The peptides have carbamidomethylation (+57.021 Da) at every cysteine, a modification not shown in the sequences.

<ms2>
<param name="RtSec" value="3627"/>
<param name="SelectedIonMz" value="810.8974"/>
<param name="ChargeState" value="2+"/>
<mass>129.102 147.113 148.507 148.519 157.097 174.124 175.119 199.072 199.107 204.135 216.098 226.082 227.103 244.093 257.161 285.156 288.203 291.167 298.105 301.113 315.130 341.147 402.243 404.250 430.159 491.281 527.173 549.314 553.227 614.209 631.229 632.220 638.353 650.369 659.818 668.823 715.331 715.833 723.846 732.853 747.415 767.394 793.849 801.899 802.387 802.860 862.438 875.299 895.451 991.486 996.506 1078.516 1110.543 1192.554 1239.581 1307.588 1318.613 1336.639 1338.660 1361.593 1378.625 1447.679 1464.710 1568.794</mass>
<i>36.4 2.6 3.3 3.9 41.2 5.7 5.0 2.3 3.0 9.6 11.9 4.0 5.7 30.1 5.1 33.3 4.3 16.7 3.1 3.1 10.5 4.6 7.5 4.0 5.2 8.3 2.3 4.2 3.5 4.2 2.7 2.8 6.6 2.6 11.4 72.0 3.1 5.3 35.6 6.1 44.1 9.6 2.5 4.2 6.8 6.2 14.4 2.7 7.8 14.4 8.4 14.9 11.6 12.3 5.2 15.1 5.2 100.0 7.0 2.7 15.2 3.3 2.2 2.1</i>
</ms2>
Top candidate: GVQPENTQEFSLSGK
Chance of being right: 99%
Molecular formula: C69H109N19O26
Monoisotopic mass: 1619.7791 Da
Error: +0.7 ppm
Share of listed intensity explained: 68%
Backbone bonds with an ion: 13 of 14
Source protein: Peptidase (WBGene00099287, A0A2A6BVJ8)
Location: 78-92
Species: Pristionchus pacificus
Measured neutral mass: 1619.780 Da
Stretches of unproven order: G1-V2
Fragment annotation: 1336.64 = y12, 668.82 = y12++, 157.10 = b2, 129.10 = a2, 723.85 = y13-H2O++, 285.16 = b3, 244.09 = int. EN, 291.17 = y3, 216.10 = int. NT, 1110.54 = y10, 659.82 = y12-H2O++, 204.14 = y2, 767.39 = y7, 996.51 = y9, 491.28 = y5, 895.45 = y8, 802.39 = precursor-NH3++, 638.35 = y6, 732.85 = y13++, 227.10 = int. PE, 1239.58 = y11, 257.16 = a3, 341.15 = int. PEN, 801.90 = precursor-H2O++, 404.25 = y4, 226.08 = int. EN-H2O, 1447.68 = y13-NH3, 199.11 = int. PE-CO, 147.11 = y1, 1464.71 = y13

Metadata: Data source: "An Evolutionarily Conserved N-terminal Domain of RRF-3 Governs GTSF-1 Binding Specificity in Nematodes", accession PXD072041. The study covers Caenorhabditis briggsae and Pristionchus pacificus. Experimental condition: material: whole animals (gravid adults); genotype: wild type; treatment: IgG control (rabbit IgG); time: adult; extract: immunoprecipitation. Digestion: trypsin. Spectra were acquired by HCD fragmentation; the instrument was Q Exactive Plus.